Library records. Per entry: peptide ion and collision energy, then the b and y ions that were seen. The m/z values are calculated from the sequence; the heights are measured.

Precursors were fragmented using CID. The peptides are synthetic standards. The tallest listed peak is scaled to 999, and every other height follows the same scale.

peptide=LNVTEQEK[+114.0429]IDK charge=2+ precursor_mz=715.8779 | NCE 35
228.134	260	b2
262.140	140	y2
327.203	160	b3
375.224	170	y3
428.250	90	b4
502.256	20	y7²⁺
528.770	30	b8²⁺
552.780	90	y8²⁺
557.293	100	b5
585.312	10	b9²⁺
602.314	569	y9²⁺
617.362	270	y4
642.825	30	b10²⁺
659.336	360	y10²⁺
685.352	120	b6
746.404	260	y5
814.394	100	b7
874.463	460	y6
1003.505	500	y7
1056.532	160	b8
1104.553	999	y8
1169.616	210	b9
1203.622	280	y9
1284.643	160	b10

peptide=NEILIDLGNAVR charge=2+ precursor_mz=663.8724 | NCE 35
244.093	190	b2
274.187	140	y2
345.224	110	y3
357.177	709	b3
429.246	20	y8²⁺
459.267	380	y4
470.261	440	b4
516.289	729	y5
542.330	100	y10²⁺
583.345	440	b5
606.851	60	y11²⁺
629.373	290	y6
698.372	210	b6
744.400	929	y7
811.456	350	b7
857.484	939	y8
868.477	290	b8
970.568	999	y9
982.520	90	b9
1053.557	200	b10
1083.652	350	y10
1152.626	260	b11

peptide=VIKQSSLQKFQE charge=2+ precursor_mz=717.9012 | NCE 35
213.160	10	b2
276.119	110	y2
341.255	30	b3
423.187	70	y3
469.313	160	b4
506.811	10	b9²⁺
547.777	50	y9²⁺
551.282	250	y4
556.345	50	b5
580.345	70	b10²⁺
611.825	999	y10²⁺
643.377	60	b6
644.375	370	b11²⁺
668.367	70	y11²⁺
679.341	150	y5
756.461	90	b7
792.425	110	y6
879.457	190	y7
884.520	200	b8
966.489	380	y8
1012.615	250	b9
1094.548	200	y9
1159.683	240	b10
1222.643	100	y10

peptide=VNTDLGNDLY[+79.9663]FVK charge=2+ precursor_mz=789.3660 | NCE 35
246.181	30	y2
315.166	90	b3
393.250	220	y3
430.193	150	b4
432.699	50	y6²⁺
489.720	30	y7²⁺
518.231	60	y8²⁺
543.277	210	b5
574.773	170	y9²⁺
600.299	150	b6
632.286	80	y10²⁺
636.279	250	y4
682.810	420	y11²⁺
714.342	210	b7
739.832	190	y12²⁺
749.363	440	y5
829.369	110	b8
864.390	230	y6
942.453	150	b9
978.433	310	y7
1035.455	999	y8
1148.539	400	y9
1185.482	100	b10
1263.566	160	y10
1332.551	80	b11
1364.613	220	y11
1431.619	220	b12